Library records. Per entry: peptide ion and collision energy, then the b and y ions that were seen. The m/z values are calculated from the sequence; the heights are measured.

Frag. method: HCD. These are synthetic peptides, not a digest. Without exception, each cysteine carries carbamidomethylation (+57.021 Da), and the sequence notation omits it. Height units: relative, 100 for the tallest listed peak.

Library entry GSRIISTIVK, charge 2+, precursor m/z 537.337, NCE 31
147.113,51 [y1]
246.181,42 [y2]
301.162,3 [b3]
358.208,4 [b7 2+]
359.265,3 [y3]
414.751,5 [b8 2+]
460.313,2 [y4]
527.330,9 [b5]
547.345,4 [y5]
614.362,4 [b6]
715.410,57 [b7]
773.513,4 [y7]
828.494,100 [b8]
927.562,58 [b9]

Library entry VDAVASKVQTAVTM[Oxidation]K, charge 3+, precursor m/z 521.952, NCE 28
147.113,4 [y1]
215.103,60 [b2]
286.140,50 [b3]
294.148,6 [y2]
385.208,4 [b4]
395.196,15 [y3]
494.264,7 [y4]
511.289,9 [y9 2+]
554.805,24 [y10 2+]
565.301,6 [y5]
590.324,100 [y11 2+]
639.858,39 [y12 2+]
666.349,16 [y6]
671.372,2 [b7]
675.376,70 [y13 2+]
732.890,52 [y14 2+]
794.408,13 [y7]
893.476,15 [y8]
1021.571,2 [y9]
1108.603,3 [y10]
1179.640,3 [y11]

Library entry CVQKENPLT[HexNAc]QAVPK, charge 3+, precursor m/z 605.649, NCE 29
147.113,4 [y1]
244.166,100 [y2]
260.106,13 [b2]
343.234,7 [y3]
380.176,4 [b6 2+]
388.165,13 [b3]
414.271,4 [y4]
428.703,7 [b7 2+]
485.245,4 [b8 2+]
516.260,3 [b4]
542.330,4 [y5]
645.302,7 [b5]
759.345,21 [b6]
846.457,1 [y6]
969.482,6 [b8]

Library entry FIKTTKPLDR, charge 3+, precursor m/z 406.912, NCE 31
175.119,37 [y1]
250.645,48 [y4 2+]
261.160,6 [b2]
290.146,12 [y2]
314.692,4 [y5 2+]
365.216,2 [y6 2+]
389.255,2 [b3]
403.230,28 [y3]
415.740,12 [y7 2+]
479.788,42 [y8 2+]
490.302,4 [b4]
500.283,100 [y4]
536.330,10 [y9 2+]
591.350,2 [b5]
628.378,7 [y5]
729.425,14 [y6]
830.473,17 [y7]

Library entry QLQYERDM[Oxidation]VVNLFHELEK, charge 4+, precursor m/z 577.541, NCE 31
147.113,49 [y1]
242.150,30 [b2]
276.155,7 [y2]
328.174,37 [y5 2+]
389.239,8 [y3]
401.708,31 [y6 2+]
458.250,20 [y7 2+]
497.250,7 [y12 3+]
515.272,24 [y8 2+]
518.282,34 [y4]
549.284,41 [y13 3+]
564.806,18 [y9 2+]
592.298,42 [y14 3+]
646.652,55 [y15 3+]
655.341,100 [y5]
678.003,7 [b16 3+]
689.339,35 [y16 3+]
745.371,20 [y12 2+]
802.409,80 [y6]
818.416,21 [b6]
887.943,7 [y14 2+]
915.493,38 [y7]
1029.536,58 [y8]

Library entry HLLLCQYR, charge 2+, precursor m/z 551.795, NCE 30
175.119,4 [y1]
251.150,52 [b2]
338.182,1 [y2]
364.234,8 [b3]
466.241,2 [y3]
477.318,3 [b4]
626.271,12 [y4]
739.356,26 [y5]
852.440,100 [y6]
965.524,39 [y7]

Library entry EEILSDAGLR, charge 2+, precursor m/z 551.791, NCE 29
175.119,4 [y1]
259.092,38 [b2]
345.224,6 [y3]
366.206,4 [y7 2+]
372.177,14 [b3]
416.262,23 [y4]
422.748,2 [y8 2+]
531.289,24 [y5]
618.321,100 [y6]
731.405,69 [y7]
844.489,33 [y8]

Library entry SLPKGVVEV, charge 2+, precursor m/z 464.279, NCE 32
118.086,82 [y1]
201.123,44 [b2]
247.129,10 [y2]
291.684,10 [b6 2+]
298.176,3 [b3]
346.197,3 [y3]
364.221,17 [y7 2+]
426.271,1 [b4]
483.293,10 [b5]
502.287,1 [y5]
582.361,61 [b6]
630.382,8 [y6]
681.429,21 [b7]
727.435,100 [y7]
810.472,10 [b8]

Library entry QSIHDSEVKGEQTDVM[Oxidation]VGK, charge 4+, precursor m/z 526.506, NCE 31
147.113,29 [y1]
204.134,94 [y2]
216.098,3 [b2]
225.623,8 [y4 2+]
233.624,2 [b4 2+]
275.157,18 [y5 2+]
291.138,2 [b5 2+]
303.203,71 [y3]
329.182,3 [b3]
383.194,9 [y7 2+]
403.204,4 [y11 3+]
404.195,10 [b11 3+]
447.223,3 [y8 2+]
450.238,99 [y4]
540.255,3 [y10 2+]
549.307,85 [y5]
592.281,35 [y16 3+]
604.303,20 [y11 2+]
605.789,56 [b11 2+]
629.975,3 [y17 3+]
652.970,3 [b18 3+]
653.837,16 [y12 2+]
658.986,14 [y18 3+]
664.333,100 [y6]
669.818,4 [b12 2+]
718.359,8 [y13 2+]
761.875,26 [y14 2+]
765.381,45 [y7]
777.855,13 [b14 2+]
797.342,4 [b7]
819.388,41 [y15 2+]
893.440,9 [y8]
896.411,16 [b8]
1079.504,15 [y10]